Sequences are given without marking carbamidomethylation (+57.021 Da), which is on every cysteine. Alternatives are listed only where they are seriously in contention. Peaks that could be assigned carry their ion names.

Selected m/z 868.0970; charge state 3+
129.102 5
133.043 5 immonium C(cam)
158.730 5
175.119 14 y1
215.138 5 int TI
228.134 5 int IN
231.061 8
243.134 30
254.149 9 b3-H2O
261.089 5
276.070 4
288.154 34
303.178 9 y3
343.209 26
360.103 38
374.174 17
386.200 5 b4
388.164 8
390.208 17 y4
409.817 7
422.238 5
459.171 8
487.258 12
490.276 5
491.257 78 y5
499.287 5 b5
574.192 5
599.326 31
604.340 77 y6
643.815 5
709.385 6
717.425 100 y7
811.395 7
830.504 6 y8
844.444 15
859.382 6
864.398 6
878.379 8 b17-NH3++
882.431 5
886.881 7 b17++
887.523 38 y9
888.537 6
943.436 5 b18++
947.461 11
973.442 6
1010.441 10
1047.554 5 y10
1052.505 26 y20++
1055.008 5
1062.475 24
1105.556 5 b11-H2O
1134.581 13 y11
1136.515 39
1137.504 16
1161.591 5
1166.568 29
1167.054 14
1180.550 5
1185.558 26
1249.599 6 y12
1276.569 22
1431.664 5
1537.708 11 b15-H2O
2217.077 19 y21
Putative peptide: GTINLSTAHIDTEDSCGILLTSGAR - 99%
PTMs: only the fixed ones | Calculated mass: 2601.2704 Da | Intensity explained: 48% | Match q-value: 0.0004 | From protein: Oxysterol-binding protein 2 (OSBP2, Q969R2) | Residues: 226-250 | Measured neutral mass: 2601.269 Da

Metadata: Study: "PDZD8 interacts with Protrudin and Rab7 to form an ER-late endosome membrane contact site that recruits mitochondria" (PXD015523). Sample from Homo sapiens. The sample: strain: HCT116; material: cells; treatment: DSP crosslinking; extract: immunoprecipitation, on-bead tryptic digest. Peptides were produced with trypsin as the protease. Mass spectrometer used: Q Exactive Plus. The software merged each recognised isotope cluster into one peak at charge 1.